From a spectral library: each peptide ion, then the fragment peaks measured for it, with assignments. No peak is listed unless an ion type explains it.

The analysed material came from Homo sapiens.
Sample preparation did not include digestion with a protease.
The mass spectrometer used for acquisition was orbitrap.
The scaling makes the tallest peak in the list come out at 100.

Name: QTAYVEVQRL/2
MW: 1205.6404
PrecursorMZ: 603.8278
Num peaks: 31
84.045 8 imm. E-18
86.097 25 imm. L/I
101.071 11 a1
102.056 3 imm. E
136.076 75 imm. Y
201.123 7 internal VE-28
207.113 5 internal AY-28
212.103 21 b2-18
213.087 6 b2-17
229.119 6 internal VE
230.114 18 b2
235.110 3 internal AY
235.144 7 internal YV-28
263.140 3 internal YV
283.140 13 b3-18
288.203 6 y2
301.152 7 b3
416.262 14 y3
446.204 7 b4-18
447.188 15 b4-17
515.332 39 y4
531.291 6 y9-17^2
626.362 4 y5-18
644.373 100 y5
674.319 3 b6-18
743.441 96 y6
906.507 65 y7
977.541 93 y8
1057.548 7 b9-18
1075.548 19 b9
1078.589 12 y9
Certainty: 99%

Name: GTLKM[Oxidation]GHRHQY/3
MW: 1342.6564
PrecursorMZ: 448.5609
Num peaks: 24
101.071 25 imm. Q
110.072 22 imm. H
131.082 48 a2
136.076 100 imm. Y
141.066 13 b2-18
159.077 32 b2
182.081 23 y1
254.150 17 b3-18
292.131 43 y2-18
293.113 31 y2-17
427.228 35 precursor-64^3
430.181 14 y3-17
472.713 7 y7^2
528.244 7 y8-17^2
584.783 10 y9-17^2
603.297 8 y4
797.384 9 y6
880.421 58 y7-64
944.406 10 y7
1034.531 29 b9
1072.508 83 y8
1098.588 20 b10-64
1121.593 85 y9-64
1185.597 52 y9
Certainty: 99%

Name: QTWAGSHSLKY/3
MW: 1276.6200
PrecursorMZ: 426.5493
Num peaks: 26
101.069 12 a1
110.072 33 imm. H
129.066 6 internal AG
136.076 77 imm. Y
159.092 100 imm. W
182.082 49 y1
212.103 14 b2-18
225.100 10 internal SH
310.176 14 y2
324.179 12 y5^2
353.160 8 internal AGSH
367.695 5 y6^2
369.151 5 internal GSHS
399.166 6 b3-17
419.185 15 b8-18^2
422.719 7 y8-18^2
476.224 10 b9-17^2
510.293 12 y4
516.252 7 y9-17^2
526.239 5 b5-18
750.332 12 b7-18
773.397 7 y7-18
791.411 39 y7
862.452 61 y8
1031.495 26 y9-17
1096.546 11 b10
Certainty: 99%

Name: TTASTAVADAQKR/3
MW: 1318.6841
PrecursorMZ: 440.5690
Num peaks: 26
143.118 6 internal AV-28
145.097 11 internal TA-28
159.077 10 internal AS
171.077 6 internal ST-18
171.113 5 internal AV
173.092 14 internal TA
175.108 24 a2
175.120 10 y1
185.092 24 b2-18
189.087 11 internal ST
203.103 17 b2
242.113 22 internal TAS-18
251.659 4 y4^2
256.129 5 b3-18
260.124 11 internal TAS
331.161 7 internal ASTA
431.271 4 y3
502.310 26 y4
617.338 39 y5
671.349 3 y6-17
688.374 100 y6
787.443 66 y7
858.482 49 y8
959.530 30 y9
1046.563 31 y10
1117.597 30 y11
Certainty: 99%